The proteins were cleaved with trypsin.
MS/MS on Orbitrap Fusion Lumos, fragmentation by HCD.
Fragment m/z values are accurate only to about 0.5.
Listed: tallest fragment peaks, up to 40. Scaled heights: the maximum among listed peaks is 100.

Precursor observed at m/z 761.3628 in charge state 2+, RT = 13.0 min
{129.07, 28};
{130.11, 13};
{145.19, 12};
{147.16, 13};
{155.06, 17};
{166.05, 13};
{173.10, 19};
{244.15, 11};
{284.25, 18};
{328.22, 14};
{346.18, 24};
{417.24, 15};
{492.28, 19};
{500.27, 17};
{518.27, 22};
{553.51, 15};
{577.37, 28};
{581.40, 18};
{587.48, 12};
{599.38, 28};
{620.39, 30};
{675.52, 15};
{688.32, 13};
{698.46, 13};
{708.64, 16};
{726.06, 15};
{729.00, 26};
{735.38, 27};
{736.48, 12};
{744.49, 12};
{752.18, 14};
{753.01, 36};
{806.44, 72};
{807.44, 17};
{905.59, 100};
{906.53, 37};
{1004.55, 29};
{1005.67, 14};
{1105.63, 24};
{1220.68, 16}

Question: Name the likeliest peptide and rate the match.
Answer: ATEDTVVADKNC[+57.0215]AK
Certainty: 99%
Could also be: none in contention

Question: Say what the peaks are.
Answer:
  905.59 y8
  806.44 y7
  906.53 y8+i
  620.39 y5
  1004.55 y9
  129.07 y1-H2O
  599.38 b6-H2O
  735.38 y6
  1105.63 y10
  518.27 b5
  173.10 b2
  492.28 y4
  284.25 b3-H2O
  155.06 b2-H2O
  807.44 y7+i
  500.27 b5-H2O
  1220.68 y11
  726.06 y13(2+)
  417.24 b4
  553.51 y10(2+)
  675.52 y12(2+)
  1005.67 y9+i
  698.46 b7-H2O
  147.16 y1
  688.32 b13(2+) or a7
  736.48 y6+i
  145.19 a2

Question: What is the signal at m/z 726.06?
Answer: At m/z 726.06: y13(2+), corresponding to the last 13 residues (TEDTVVADKNCAK), charge 2+.

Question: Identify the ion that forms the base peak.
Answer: m/z 905.59 represents y8, namely the last 8 residues (VADKNCAK), charge 1+.

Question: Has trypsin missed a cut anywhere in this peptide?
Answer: Yes: after K10 (1 in all).

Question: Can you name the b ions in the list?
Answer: b2, b4 and b5.